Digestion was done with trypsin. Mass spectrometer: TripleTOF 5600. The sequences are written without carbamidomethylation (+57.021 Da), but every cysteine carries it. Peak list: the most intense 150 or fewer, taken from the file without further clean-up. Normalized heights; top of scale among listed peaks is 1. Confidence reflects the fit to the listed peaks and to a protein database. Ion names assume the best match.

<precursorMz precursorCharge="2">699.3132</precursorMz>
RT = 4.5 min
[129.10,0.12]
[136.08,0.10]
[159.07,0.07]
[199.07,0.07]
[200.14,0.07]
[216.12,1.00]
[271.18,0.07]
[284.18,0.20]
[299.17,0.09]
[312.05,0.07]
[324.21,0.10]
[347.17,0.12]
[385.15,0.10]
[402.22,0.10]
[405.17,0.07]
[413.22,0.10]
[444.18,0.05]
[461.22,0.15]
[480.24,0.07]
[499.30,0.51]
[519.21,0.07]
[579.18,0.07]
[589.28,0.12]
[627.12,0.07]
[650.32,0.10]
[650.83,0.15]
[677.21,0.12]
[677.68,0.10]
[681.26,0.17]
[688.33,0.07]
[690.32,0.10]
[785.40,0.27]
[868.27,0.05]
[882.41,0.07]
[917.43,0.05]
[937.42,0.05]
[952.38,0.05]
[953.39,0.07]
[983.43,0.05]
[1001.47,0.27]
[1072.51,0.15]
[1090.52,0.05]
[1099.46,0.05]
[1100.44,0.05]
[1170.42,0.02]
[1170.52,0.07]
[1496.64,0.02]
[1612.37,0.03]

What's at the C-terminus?
Arginine, written R.

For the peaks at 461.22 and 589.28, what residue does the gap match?
The spacing comes out at 128.06. That corresponds to glutamine (Q), residue mass 128.06.

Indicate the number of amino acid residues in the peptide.
Length: 13 residues.

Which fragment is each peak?
y7: 785.40
y9-H3PO4: 1001.47
y4: 461.22
y10-H3PO4: 1072.51
y5: 589.28
y3: 347.17
p-H3PO4^2: 650.32
p-H2O^2: 690.32
b4: 299.17
y10: 1170.52
a3: 200.14
a4: 271.18
y6: 688.33
y4-NH3: 444.18
b9: 937.42
y8: 952.38
y9: 1099.46

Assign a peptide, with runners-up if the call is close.
AGVAFS[Phospho]PVQNGDR
Conf.: almost certain

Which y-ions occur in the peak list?
y3, y4, y5, y6, y7, y8, y9 and y10.

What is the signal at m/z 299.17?
The ion b4 gives the peak at m/z 299.17; it corresponds to the first 4 residues (AGVA), charge 1+.

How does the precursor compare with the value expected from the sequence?
We calculate m/z 699.3141, so the error is -1.3 ppm.

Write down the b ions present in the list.
b4 and b9.